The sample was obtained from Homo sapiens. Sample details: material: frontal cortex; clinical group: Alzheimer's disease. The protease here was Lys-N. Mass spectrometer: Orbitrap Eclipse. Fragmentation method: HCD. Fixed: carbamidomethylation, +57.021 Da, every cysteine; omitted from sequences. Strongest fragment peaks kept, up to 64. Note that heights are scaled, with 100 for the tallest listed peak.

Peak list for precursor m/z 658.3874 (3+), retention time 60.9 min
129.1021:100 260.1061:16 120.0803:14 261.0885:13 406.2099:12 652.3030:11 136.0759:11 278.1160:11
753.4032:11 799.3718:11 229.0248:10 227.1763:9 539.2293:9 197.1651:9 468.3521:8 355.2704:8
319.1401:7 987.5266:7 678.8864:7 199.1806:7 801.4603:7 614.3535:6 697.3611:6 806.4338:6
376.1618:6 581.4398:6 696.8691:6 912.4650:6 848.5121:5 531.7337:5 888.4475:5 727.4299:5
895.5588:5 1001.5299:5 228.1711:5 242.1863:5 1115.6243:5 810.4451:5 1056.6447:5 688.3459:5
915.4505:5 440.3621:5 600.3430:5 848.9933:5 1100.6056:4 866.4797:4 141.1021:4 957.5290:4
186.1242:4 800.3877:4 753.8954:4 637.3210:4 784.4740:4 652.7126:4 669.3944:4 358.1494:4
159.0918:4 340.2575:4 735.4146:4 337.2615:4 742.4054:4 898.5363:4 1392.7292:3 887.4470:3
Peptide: KLLLLGAGESGKSTIVKQM (90%)
Modifications: none
Theoretical neutral mass: 1972.1391 Da
Mass error: +0.7 ppm
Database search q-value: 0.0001
Neutral mass: 1972.140 Da
Order taken from the database: K1-L2, G6-E9, S10-K12, S13-V16, Q18-M19
Ions assigned: 242.1863 is b2, 260.1061 is y2-H2O, 261.0885 is y2-NH3, 278.1160 is y2, 337.2615 is b3-H2O, 340.2575 is internal LLL, 355.2704 is b3, 406.2099 is y3, 440.3621 is a4, 468.3521 is b4, 581.4398 is b5, 652.7126 is precursor-NH3+++, 669.3944 is b14-H2O++, 688.3459 is y14-NH3++, 696.8691 is y14++, 753.4032 is y15++, 784.4740 is b16++, 806.4338 is y7, 848.5121 is b17++, 866.4797 is y17++, 895.5588 is b9, 1392.7292 is y14
Likely interfering peptide: KTKPSDEEM[Oxidation]LFIYGHY, charge 3, m/z 658.65; its peaks: 319.1401 is y2, 376.1618 is y3, 652.3030 is y5, 799.3718 is y6, 912.4650 is y7